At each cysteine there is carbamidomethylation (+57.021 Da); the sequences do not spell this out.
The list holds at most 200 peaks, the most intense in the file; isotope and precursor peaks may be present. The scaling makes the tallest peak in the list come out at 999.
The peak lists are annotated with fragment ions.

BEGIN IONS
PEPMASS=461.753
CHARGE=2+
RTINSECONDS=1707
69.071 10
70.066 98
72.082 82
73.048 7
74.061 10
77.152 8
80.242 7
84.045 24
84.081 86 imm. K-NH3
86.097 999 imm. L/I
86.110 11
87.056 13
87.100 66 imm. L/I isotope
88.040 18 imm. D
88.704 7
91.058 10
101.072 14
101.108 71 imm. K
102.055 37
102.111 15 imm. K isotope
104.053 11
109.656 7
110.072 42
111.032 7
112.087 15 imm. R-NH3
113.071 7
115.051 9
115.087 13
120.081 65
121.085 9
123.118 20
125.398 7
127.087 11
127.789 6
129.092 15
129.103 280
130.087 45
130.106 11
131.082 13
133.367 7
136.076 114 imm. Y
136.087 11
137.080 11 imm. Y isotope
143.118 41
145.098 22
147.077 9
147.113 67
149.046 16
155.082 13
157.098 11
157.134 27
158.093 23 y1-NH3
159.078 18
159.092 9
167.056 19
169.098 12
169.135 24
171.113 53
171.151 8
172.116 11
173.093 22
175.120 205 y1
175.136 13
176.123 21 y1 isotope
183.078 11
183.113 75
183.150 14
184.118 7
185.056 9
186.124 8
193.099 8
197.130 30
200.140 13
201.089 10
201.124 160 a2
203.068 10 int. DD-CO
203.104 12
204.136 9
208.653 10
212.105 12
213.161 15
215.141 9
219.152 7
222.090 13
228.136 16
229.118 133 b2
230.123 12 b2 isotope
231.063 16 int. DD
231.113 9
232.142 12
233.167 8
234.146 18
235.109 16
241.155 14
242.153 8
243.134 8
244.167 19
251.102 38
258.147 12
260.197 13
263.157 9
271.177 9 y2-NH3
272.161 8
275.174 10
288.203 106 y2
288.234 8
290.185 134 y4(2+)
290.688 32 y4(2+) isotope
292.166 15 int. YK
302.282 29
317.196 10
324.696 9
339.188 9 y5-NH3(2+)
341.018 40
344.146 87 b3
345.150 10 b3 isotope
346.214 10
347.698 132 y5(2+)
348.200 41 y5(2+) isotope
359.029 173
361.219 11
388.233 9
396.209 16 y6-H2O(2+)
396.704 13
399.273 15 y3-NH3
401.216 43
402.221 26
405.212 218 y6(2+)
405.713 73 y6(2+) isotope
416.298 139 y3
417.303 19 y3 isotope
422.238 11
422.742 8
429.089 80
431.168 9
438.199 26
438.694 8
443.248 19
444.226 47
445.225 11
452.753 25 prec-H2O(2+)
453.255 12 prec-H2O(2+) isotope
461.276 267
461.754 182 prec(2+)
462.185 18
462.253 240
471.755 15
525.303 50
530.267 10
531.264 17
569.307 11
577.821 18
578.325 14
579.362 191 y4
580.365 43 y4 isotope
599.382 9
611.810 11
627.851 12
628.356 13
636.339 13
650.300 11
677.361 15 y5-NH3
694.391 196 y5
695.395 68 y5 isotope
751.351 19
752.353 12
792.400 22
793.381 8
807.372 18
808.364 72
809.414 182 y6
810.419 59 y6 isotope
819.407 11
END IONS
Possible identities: {"LDDYKLR": 0.99}
Formula: C41H67N11O13 | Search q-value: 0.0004 | Protein match: Uncharacterized protein (Esi_0209_0036, D7FQW4) | Organism: Ectocarpus siliculosus | Observed mass: 921.491 Da | Residues the ladder does not order: none

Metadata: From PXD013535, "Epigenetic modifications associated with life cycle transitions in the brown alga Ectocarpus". The sample was prepared from Ectocarpus siliculosus. Conditions of this sample: strain: Ec32; material: histones from isolated nuclei; extract: acid-extracted histones, SDS-PAGE gel band, protease digest. Proteins were proteolysed with trypsin. The peptide ions were fragmented by HCD; the mass spectrometer was Q Exactive HF-X.